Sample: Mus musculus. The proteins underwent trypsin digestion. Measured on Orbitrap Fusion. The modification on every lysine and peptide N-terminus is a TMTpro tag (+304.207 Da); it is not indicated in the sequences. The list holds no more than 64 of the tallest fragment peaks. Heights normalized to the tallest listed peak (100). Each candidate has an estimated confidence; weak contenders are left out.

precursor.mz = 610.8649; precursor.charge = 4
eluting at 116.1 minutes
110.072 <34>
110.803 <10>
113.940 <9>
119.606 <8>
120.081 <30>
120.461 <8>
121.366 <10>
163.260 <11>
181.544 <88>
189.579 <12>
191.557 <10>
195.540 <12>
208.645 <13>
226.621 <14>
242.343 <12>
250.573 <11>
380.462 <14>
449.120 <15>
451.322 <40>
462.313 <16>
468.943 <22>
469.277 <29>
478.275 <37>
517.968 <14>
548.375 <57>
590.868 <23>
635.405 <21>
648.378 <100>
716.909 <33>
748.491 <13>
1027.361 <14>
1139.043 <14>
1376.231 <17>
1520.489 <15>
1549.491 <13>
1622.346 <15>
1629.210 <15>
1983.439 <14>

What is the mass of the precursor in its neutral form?
The value is 2439.430 Da, the product of (m/z − 1.00728) and 4.

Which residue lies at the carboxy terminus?
That is lysine (K).

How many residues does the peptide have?
The peptide has 13 residues.

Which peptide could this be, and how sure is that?
VSKEQDHFLISPK
Confidence: high

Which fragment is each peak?
imm. H at 110.072, imm. F at 120.081, y1 at 451.322, b3++ at 462.313, b7+++ at 478.275, y2 at 548.375, b5++ at 590.868, y3 at 635.405, b6++ at 648.378, b7++ at 716.909, y4 at 748.491

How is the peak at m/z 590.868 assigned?
It is b5++ at m/z 590.868: the first 5 residues (VSKEQ), charge 2+.

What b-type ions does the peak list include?
b3, b5, b6 and b7.

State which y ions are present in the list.
y1, y2, y3 and y4.

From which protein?
Beta-adducin (Add2, Q9QYB8), residues 161 to 173.